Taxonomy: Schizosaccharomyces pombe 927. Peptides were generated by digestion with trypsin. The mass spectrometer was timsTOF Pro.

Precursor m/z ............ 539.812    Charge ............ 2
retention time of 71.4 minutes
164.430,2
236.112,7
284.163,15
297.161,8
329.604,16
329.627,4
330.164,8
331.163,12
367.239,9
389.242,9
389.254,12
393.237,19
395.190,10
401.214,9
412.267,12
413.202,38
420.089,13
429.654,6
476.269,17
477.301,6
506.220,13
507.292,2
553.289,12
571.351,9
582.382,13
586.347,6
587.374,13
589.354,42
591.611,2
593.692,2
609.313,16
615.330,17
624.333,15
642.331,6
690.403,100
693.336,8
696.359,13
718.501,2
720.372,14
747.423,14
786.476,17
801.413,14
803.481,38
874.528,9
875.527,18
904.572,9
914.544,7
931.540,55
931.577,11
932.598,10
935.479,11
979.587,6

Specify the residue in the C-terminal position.
Lysine, written K.

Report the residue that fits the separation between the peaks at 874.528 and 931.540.
A difference of 57.012 is observed; it matches glycine (G), residue mass 57.021.

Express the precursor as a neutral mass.
1077.609 Da, which is the difference m/z − 1.00728 multiplied by 2.

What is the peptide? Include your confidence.
FGALTISELK, probability 0.99

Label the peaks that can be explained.
330.16 (ISE internal); 389.24 (y3); 393.24 (y7-H2O 2+); 476.27 (y4); 571.35 (y5-H2O); 589.35 (y5); 690.40 (y6); 786.48 (y7-NH3); 801.41 (b8-H2O); 803.48 (y7); 874.53 (y8); 931.54 (y9)